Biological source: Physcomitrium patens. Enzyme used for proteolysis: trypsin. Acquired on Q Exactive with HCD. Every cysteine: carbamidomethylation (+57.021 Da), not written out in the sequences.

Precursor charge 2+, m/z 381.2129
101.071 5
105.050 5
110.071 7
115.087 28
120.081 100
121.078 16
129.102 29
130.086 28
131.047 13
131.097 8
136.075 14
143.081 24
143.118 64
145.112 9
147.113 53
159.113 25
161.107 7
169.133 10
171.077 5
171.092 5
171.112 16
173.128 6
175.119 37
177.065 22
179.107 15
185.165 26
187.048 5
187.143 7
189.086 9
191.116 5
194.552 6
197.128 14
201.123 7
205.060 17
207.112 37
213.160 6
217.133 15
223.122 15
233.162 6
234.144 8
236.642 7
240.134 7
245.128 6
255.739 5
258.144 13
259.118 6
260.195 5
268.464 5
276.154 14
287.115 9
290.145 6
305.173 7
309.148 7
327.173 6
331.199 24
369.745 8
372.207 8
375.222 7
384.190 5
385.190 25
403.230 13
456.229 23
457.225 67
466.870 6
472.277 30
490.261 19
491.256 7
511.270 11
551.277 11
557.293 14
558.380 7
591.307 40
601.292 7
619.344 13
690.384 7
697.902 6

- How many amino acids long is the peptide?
  The peptide has 7 residues.

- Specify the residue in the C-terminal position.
  Lysine, K.

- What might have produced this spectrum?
  AAFPVEK
Reliability: 99%

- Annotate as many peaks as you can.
  * 120.081 = imm F
* 147.113 = y1
* 472.277 = y4
* 129.102 = y1-H2O
* 115.087 = a2
* 130.086 = y1-NH3
* 143.081 = b2
* 276.154 = y2
* 258.144 = y2-H2O
* 619.344 = y5
* 372.207 = precursor-H2O++
* 690.384 = y6
* 236.642 = y4++
* 375.222 = y3
* 290.145 = b3

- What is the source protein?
  Nudix hydrolase domain-containing protein (LOC112282639, A9TLP4), residues 323 to 329.